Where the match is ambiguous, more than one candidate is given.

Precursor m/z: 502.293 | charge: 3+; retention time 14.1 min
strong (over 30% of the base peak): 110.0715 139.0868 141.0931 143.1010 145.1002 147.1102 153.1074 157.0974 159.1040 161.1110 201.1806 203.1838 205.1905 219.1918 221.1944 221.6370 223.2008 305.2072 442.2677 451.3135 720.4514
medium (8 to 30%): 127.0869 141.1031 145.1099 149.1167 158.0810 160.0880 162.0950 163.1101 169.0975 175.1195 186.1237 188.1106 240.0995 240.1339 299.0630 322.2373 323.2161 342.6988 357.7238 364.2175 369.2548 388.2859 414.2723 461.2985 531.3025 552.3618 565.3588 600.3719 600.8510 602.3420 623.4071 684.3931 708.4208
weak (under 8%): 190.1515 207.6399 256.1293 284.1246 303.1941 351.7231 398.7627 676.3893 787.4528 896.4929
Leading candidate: [iTRAQ8plex]-HLEQQNK[iTRAQ8plex] - 60%; alternatively other - 40%
Neutral mass: 1503.857 Da
Peaks accounted for: b1 (442.2677), y1 (451.3135), tag ion (305.2072), imm(H) (110.0715), b1++ (221.6370), a1 (414.2723), y2 (565.3588), b3++ (342.6988), b3 (684.3931), y3-NH3 (676.3893)

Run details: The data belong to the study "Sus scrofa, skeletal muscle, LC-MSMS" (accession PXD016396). Derived from Sus scrofa domesticus. Experimental condition: run type: fraction series; strain: Duroc x Landrace x Large White crossbred; material: longissimus dorsi skeletal muscle; multiplexed diets: control (1.31% lysine), lysine deficiency (0.83% lysine), lysine rescue, pooled reference; fraction: 8. The sample was digested using trypsin. The measurements used Orbitrap Fusion as the mass spectrometer and HCD for fragmentation.